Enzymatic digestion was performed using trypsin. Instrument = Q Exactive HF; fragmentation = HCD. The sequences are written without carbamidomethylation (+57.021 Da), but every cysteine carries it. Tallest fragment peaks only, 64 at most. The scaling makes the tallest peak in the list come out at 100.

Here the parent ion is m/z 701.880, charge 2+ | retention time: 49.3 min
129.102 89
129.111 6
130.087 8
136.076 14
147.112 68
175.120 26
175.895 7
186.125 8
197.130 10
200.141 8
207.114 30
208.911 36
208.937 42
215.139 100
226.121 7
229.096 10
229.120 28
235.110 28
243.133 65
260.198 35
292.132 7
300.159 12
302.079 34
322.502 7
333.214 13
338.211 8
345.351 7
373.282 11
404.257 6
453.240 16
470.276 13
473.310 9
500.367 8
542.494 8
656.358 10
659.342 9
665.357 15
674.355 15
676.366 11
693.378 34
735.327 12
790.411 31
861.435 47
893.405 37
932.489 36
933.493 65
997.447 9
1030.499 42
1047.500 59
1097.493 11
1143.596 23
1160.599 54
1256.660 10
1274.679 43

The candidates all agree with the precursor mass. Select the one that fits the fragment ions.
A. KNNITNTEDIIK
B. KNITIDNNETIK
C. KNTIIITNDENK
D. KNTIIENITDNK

A - KNNITNTEDIIK. Match counts for b and y ions: 9 for A, 5 for B, 4 for C and 4 for D.

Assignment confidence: firm, 99%
Matched peaks: y1-H2O+ = 129.102, y1+ = 147.112, y8+ = 933.493, y10+ = 1160.599, y11+ = 1274.679, b9+ = 1030.499, y2+ = 260.198, parent-NH3++ = 693.378, y10-NH3+ = 1143.596, b4-NH3+ = 453.240, b4+ = 470.276, y3+ = 373.282, b11+ = 1256.660, y1-NH3+ = 130.087, b2-NH3+ = 226.121
Likely co-fragmented peptide: EIIDAANNTGASVK (2+), giving b2+ = 243.133, y3+ = 333.214, y7+ = 676.366, y8+ = 790.411, y10+ = 932.489